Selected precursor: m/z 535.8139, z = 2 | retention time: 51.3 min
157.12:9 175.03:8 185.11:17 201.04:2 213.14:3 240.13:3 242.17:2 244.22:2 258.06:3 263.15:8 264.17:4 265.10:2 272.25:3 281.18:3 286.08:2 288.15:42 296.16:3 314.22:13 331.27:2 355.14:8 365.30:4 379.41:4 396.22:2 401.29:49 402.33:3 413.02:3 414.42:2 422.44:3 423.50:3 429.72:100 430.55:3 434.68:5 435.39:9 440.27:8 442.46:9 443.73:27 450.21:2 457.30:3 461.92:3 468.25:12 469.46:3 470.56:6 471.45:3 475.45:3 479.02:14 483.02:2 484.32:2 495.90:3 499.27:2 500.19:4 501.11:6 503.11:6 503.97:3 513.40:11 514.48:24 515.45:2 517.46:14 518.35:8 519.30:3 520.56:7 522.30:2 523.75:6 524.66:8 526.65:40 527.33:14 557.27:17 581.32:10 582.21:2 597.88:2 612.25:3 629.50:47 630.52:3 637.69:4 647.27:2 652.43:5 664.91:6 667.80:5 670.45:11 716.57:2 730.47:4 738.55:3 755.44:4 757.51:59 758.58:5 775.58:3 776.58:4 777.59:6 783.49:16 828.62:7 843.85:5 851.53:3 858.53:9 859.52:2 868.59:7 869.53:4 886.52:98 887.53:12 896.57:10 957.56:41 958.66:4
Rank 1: IAEQDLILR
Est. probability: 0.99
PTMs: none
Precursor error: +0.1 ppm
Explained intensity: 56%
Bonds covered: 8 of 8
Measured neutral mass: 1069.613 Da
What each peak is: [(157.12, "y1-H2O or a2"), (175.03, "y1"), (185.11, "b2"), (288.15, "y2"), (296.16, "b3-H2O"), (314.22, "b3"), (401.29, "y3"), (402.33, "y3 13C"), (443.73, "y7^2"), (514.48, "y4"), (515.45, "y4 13C"), (526.65, "parent-H2O^2"), (557.27, "b5"), (629.50, "y5"), (630.52, "y5 13C"), (652.43, "b6-H2O"), (670.45, "b6"), (757.51, "y6"), (758.58, "y6 13C"), (783.49, "b7"), (886.52, "y7"), (887.53, "y7 13C"), (896.57, "b8"), (957.56, "y8"), (958.66, "y8 13C")]

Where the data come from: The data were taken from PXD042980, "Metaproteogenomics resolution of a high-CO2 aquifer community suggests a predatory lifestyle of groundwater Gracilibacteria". Experimental condition: organism: groundwater microbial community; material: filtered groundwater biomass; setting: high-CO2 cold-water geyser groundwater; extract: SDS protein extract, in-gel tryptic digest. Proteins were cut into peptides with trypsin. MS instrument: LTQ Orbitrap Elite | fragmentation: CID. Fragment tolerance: 0.5 m/z.